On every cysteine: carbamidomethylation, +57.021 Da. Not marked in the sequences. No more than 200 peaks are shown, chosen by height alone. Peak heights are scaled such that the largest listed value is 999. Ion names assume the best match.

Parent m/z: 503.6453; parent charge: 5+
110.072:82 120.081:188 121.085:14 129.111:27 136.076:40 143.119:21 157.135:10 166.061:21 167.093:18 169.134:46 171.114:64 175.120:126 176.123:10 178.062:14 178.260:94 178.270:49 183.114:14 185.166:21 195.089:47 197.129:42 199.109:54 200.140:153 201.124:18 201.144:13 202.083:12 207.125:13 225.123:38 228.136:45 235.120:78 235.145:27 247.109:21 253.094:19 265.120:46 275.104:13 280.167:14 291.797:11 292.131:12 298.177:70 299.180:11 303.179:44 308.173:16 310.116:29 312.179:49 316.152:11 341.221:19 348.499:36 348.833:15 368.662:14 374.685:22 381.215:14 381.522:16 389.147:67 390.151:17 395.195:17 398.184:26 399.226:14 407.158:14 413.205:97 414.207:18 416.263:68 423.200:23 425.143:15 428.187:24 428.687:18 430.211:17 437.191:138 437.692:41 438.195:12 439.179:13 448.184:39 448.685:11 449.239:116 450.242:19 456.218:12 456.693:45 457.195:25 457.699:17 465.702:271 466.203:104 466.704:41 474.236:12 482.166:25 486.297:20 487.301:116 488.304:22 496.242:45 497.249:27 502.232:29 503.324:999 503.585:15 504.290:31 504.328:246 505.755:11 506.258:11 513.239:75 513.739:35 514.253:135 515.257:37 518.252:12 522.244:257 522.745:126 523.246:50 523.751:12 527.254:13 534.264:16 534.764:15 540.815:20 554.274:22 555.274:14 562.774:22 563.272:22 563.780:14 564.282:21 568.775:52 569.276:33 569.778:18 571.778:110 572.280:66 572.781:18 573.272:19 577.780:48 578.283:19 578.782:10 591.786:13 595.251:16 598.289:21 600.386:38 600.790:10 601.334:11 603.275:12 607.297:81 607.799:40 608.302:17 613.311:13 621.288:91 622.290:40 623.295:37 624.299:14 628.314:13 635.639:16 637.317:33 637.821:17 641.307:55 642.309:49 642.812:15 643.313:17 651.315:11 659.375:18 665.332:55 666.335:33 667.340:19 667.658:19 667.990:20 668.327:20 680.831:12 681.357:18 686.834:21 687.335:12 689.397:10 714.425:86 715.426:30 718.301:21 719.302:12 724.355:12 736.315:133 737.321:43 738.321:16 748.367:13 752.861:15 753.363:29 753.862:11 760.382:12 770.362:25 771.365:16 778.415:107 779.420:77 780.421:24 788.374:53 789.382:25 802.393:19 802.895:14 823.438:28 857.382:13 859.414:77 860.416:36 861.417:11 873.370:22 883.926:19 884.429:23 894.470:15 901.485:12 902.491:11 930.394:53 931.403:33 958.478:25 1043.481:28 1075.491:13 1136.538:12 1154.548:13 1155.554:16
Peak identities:
y8++: 465.702
y9++: 522.244
immonium F: 120.081
y7++: 437.191
b5: 514.253
y6: 736.315
y9++ 13C: 522.745
y1: 175.120
y3: 449.239
y10++: 571.778
y8++ 13C: 466.203
PVTD internal: 413.205
y5: 621.288
immonium H: 110.072
y11++: 607.297
PH internal: 235.120
y9-H2O++: 513.239
b3: 298.177
y10++ 13C: 572.280
a2: 171.114
PHYVGS internal: 641.307
b2: 199.109
y8: 930.394
b11-H2O++: 568.775
y9++ 13C2: 523.246
y2: 312.179
b11++: 577.780
GH internal: 195.089
PV-CO internal: 169.134
y8-H2O++: 456.693
b5-H2O: 496.242
y6 13C: 737.321
PV internal: 197.129
y8++ 13C2: 466.704
y7++ 13C: 437.692
immonium Y: 136.076
y11++ 13C: 607.799
y5 13C: 622.290
y3++: 225.123
b5 13C: 515.257
y9+++: 348.499
y9-H2O++ 13C: 513.739
y8 13C: 931.403
b11-H2O++ 13C: 569.276
GHD internal: 310.116
y9: 1043.481
PHYV internal: 497.249
PHY internal: 398.184
y8-H2O++ 13C: 457.195
y7-H2O++: 428.187
LGHD internal: 423.200
y16++ 13C: 884.429
y7: 873.370
y10-H2O++ 13C: 563.272
y10-H2O++: 562.774
PHYVG internal: 554.274
b7++: 374.685
y6-H2O: 718.301
b13++: 686.834
y11-H2O++: 598.289
y18+++ 13C2: 668.327
y18+++ 13C: 667.990
y18+++: 667.658
y3 13C: 450.242
y15++: 802.393
AVLG internal: 341.221
HD internal: 253.094
y16++: 883.926
b11++ 13C: 578.283
y7-H2O++ 13C: 428.687
y10++ 13C2: 572.781
b11-H2O++ 13C2: 569.778
GH-CO internal: 167.093
PVTD internal 13C: 414.207
VT internal: 201.124
DHH internal: 390.151
y11++ 13C2: 608.302
y8-H2O++ 13C2: 457.699
LGH internal: 308.173
y6 13C2: 738.321
b10++: 534.264
b11 13C: 1155.554
y10+++: 381.522
b10++ 13C: 534.764
HDGD internal: 425.143
y14++: 752.861
y9+++ 13C: 348.833
b3-H2O: 280.167
b4: 399.226
VT-H2O internal: 183.114
y6++: 368.662
b4-H2O: 381.215
immonium F 13C: 121.085
y15++ 13C: 802.895
PHYVG internal 13C: 555.274
b7: 748.367
PH-CO internal: 207.125
b11: 1154.548
y6-H2O 13C: 719.302
y7++ 13C2: 438.195
GSF internal: 292.131
b13++ 13C: 687.335
y9++ 13C3: 523.751
y5-H2O: 603.275
y12++: 680.831
b11-H2O: 1136.538
b8++: 456.218
b9++: 505.755
b12++: 651.315
b3 13C: 299.180
VTD internal: 316.152
b9++ 13C: 506.258
y7+++: 291.797
b11++ 13C2: 578.782
y1 13C: 176.123
Putative peptide: TPVTDPHYVGSFAVLGHDGDHHR, probability 98%
Elemental formula: C111H160N34O34 | Monoisotopic mass: 2513.1836 Da | Precursor error: +2.6 ppm | Intensity explained: 56% | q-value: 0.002 | Protein match: Monophenol monooxygenase protein (RHE_PD00076, Q8KIL0) | Specificity: one end was not made by the enzyme

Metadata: organism=Rhizobium etli CFN 42. Comparative proteomics of Rhizobium etli CFN42 grown free-living for 6 h in ammonium-succinate minimal medium versus bacteroids isolated from Phaseolus vulgaris nodules at 18 days post-inoculation. Protein profiles were used to identify condition-specific isoenzymes and to infer transcriptional regulatory networks for each state. The sample: strain: CFN42; material: bacteroids from root nodules; setting: symbiosis with Phaseolus vulgaris; time: 18 days post-inoculation. Enzymatic digestion was performed using trypsin. Mass spectrometer LTQ, fragmentation HCD.